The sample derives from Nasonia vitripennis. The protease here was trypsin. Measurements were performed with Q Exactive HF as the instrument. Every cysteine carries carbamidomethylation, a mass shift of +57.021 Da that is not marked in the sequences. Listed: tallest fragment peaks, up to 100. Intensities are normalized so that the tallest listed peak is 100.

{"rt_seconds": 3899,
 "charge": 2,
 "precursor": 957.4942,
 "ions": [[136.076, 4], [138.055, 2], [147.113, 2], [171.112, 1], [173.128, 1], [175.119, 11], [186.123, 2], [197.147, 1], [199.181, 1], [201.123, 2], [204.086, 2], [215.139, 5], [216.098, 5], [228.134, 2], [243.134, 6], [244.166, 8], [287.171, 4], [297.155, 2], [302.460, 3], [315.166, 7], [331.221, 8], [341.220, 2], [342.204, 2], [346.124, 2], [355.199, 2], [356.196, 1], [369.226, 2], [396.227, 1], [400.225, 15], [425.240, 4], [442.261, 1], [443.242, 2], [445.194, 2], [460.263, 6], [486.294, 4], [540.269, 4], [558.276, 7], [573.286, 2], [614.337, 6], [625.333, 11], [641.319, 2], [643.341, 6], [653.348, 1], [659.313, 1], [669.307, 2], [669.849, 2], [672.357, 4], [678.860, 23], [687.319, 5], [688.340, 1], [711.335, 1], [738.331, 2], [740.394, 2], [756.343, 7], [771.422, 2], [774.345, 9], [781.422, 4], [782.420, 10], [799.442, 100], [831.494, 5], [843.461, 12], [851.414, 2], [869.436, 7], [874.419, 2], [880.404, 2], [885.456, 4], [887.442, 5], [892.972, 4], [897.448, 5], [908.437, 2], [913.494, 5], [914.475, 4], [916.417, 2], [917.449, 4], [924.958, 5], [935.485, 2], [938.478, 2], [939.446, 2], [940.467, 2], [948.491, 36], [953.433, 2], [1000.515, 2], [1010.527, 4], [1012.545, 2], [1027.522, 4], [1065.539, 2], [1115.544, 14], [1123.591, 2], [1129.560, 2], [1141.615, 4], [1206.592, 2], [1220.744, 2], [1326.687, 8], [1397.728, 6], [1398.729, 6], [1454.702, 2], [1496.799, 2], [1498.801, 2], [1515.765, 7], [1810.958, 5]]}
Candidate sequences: {"ELVTDESIIDPIEERR": "99%"}
Monoisotopic mass: 1912.9742 Da
Intensity explained: 60%
Cleavages seen: 12 of 15
Interpreted peaks:
y(1): 175.119
y(2): 331.221
y(3): 460.263
y(6): 799.442
y(7): 914.475
y(10)(2+): 614.337
y(11)(2+): 678.860
y(15)(2+): 892.972
b(2): 243.134
b(3): 342.204
b(5): 558.276
b(6): 687.319
b(7): 774.345
b(8): 887.442
b(9): 1000.515
b(10): 1115.544
y(6)-H2O: 781.422
y(6)-NH3: 782.420
y(7)-NH3: 897.448
y(8)-NH3: 1010.527
y(11)-H2O(2+): 669.849
b(4)-H2O: 425.240
b(5)-H2O: 540.269
b(6)-H2O: 669.307
b(7)-H2O: 756.343
b(8)-H2O: 869.436
a(2): 215.139
precursor-H2O(2+): 948.491
int(VT-CO): 173.128
int(VT): 201.123
int(TDE): 346.124
int(VTDE): 445.194
int(PIEER): 625.333